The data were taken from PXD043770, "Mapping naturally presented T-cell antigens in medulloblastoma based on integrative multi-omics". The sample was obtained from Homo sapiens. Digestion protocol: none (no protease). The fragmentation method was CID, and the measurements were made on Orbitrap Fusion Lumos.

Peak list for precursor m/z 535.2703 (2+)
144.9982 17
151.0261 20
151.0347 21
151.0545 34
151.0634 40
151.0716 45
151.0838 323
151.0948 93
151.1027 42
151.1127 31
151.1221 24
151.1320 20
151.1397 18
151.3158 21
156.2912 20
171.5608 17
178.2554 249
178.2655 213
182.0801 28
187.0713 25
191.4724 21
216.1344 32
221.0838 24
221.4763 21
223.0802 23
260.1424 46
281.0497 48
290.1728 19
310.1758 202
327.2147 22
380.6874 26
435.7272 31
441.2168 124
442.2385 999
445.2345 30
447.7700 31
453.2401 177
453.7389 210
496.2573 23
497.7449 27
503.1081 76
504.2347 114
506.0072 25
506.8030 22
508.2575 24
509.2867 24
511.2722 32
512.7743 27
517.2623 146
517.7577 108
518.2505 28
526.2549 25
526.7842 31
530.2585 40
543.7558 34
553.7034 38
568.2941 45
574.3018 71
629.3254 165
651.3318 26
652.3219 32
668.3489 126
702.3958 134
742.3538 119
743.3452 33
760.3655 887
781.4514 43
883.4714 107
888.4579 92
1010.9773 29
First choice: GESKQVMKY
P(correct): 99%
PTMs: none; Calculated mass: 1068.5274 Da; Mass error: -1.2 ppm; Bond coverage: 6 of 8; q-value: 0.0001; Organism: Homo sapiens; Order not shown by the fragments: G1-E2, S3-K4
Marked peaks: 182.0801 (y1), 187.0713 (b2), 216.1344 (SK internal), 260.1424 (MK internal), 310.1758 (y2), 380.6874 (b7++), 435.7272 (b8-H2O++), 441.2168 (y3), 442.2385 (y7++), 530.2585 (b5), 629.3254 (b6), 668.3489 (y5), 742.3538 (b7-H2O), 743.3452 (b7-NH3), 760.3655 (b7), 883.4714 (y7), 888.4579 (b8)